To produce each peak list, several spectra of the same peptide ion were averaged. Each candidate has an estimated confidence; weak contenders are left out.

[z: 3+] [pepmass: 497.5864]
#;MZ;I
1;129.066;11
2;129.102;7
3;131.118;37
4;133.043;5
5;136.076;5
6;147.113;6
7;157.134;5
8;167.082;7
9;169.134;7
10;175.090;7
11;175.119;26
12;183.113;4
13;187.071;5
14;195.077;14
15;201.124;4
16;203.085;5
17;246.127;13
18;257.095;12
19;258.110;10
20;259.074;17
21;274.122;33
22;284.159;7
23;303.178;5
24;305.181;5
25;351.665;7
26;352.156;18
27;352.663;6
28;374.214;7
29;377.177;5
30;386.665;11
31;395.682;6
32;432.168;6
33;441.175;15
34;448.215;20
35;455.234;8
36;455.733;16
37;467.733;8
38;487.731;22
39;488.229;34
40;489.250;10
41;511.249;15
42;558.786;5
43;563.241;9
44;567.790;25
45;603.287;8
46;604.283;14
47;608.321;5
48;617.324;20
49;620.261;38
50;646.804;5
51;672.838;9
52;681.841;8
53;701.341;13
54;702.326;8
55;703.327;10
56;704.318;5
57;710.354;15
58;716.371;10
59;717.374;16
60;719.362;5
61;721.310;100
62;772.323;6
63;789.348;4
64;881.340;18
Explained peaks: 147.113 -> y1 +K, 305.181 -> y3 +SA, 467.733 -> y8(2+), 511.249 -> y9(2+) +S, 567.790 -> y10(2+) +L, 617.324 -> y11(2+) +V, 681.841 -> y12(2+) +E, 710.354 -> y13(2+) +G, 129.066 -> b2 +AG, 258.110 -> b3 +E, 129.102 -> y1-H2O, 201.124 -> y2-NH3, 558.786 -> y10-H2O(2+), 608.321 -> y11-H2O(2+), 701.341 -> y13-H2O(2+)
What it could be:
- AGEVLSN[Deamidated]RKDDSAK (99%)
Calculated monoisotopic mass: 1489.7373 Da
Backbone bonds with an ion: 8 of 13
Protein match: NADH-quinone oxidoreductase subunit J (nuoJ, P0AFE0)
Residues: 164-177
Order not fixed by the main ion series: N7-D11, S12-A13

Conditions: The sample was obtained from Escherichia coli. For these spectra the fragmentation method was HCD.